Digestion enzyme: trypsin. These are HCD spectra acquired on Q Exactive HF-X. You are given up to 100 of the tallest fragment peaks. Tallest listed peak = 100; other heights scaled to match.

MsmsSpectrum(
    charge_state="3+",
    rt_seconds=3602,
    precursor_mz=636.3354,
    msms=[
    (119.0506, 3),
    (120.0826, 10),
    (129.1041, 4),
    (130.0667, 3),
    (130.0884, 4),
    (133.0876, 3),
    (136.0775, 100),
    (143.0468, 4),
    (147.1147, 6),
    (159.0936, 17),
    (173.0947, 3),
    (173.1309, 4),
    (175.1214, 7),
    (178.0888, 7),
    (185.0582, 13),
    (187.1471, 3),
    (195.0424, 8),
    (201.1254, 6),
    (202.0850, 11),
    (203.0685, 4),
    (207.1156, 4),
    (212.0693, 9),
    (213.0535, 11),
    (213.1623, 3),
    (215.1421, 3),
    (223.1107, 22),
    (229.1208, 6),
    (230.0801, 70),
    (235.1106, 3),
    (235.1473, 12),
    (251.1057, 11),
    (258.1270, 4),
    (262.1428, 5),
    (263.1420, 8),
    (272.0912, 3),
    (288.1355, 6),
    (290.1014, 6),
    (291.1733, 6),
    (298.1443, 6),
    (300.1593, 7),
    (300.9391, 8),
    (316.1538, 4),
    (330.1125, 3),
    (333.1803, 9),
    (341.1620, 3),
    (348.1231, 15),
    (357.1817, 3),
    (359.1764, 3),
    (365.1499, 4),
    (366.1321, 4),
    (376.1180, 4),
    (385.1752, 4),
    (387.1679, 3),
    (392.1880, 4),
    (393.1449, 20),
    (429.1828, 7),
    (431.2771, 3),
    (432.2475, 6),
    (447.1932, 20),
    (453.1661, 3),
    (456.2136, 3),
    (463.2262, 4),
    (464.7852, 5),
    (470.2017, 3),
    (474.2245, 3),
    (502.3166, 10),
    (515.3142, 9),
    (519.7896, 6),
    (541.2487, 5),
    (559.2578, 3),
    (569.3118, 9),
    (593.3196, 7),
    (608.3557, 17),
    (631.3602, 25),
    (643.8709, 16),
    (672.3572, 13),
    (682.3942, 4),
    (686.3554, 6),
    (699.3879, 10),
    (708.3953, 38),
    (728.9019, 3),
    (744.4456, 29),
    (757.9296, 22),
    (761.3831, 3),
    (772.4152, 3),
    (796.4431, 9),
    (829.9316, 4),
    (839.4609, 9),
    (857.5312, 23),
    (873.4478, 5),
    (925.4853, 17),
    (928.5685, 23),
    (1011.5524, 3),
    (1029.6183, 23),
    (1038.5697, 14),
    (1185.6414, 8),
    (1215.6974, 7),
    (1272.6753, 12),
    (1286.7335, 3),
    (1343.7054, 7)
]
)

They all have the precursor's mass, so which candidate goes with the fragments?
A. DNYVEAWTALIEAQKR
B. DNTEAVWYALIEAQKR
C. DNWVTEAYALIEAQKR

It is A, DNYVEAWTALIEAQKR. Count the b and y ions that match: 19 for A, 10 for B and 10 for C.

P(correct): 0.99
Annotated peaks: 136.0775 = imm(Y); 159.0936 = imm(W); 173.0947 = internal TA; 175.1214 = y1; 201.1254 = internal VE-28; 202.0850 = a2; 212.0693 = b2-18; 213.0535 = b2-17; 229.1208 = internal VE; 230.0801 = b2; 235.1473 = internal YV-28; 258.1270 = internal AW; 263.1420 = internal YV; 288.1355 = internal WT; 300.1593 = internal VEA; 359.1764 = internal AWT; 365.1499 = a3; 376.1180 = b3-17; 387.1679 = internal EAW; 392.1880 = internal YVE; 393.1449 = b3; 431.2771 = y3; 463.2262 = internal YVEA; 464.7852 = y8^2; 502.3166 = y4; 515.3142 = y9^2; 608.3557 = y10^2; 631.3602 = y5; 643.8709 = y11^2; 699.3879 = y12-18^2; 708.3953 = y12^2; 744.4456 = y6; 757.9296 = y13^2; 839.4609 = y14^2; 857.5312 = y7; 928.5685 = y8; 1029.6183 = y9; 1215.6974 = y10; 1286.7335 = y11
Apparently also in the isolation window: YSDSLASFIENLHVADK (3+, m/z 636.99): 147.1147 = y1; 251.1057 = b2; 262.1428 = y2; 333.1803 = y3; 366.1321 = b3; 432.2475 = y4; 453.1661 = b4; 569.3118 = y5; 682.3942 = y6; 796.4431 = y7; 925.4853 = y8; 1038.5697 = y9; 1185.6414 = y10; 1272.6753 = y11; 1343.7054 = y12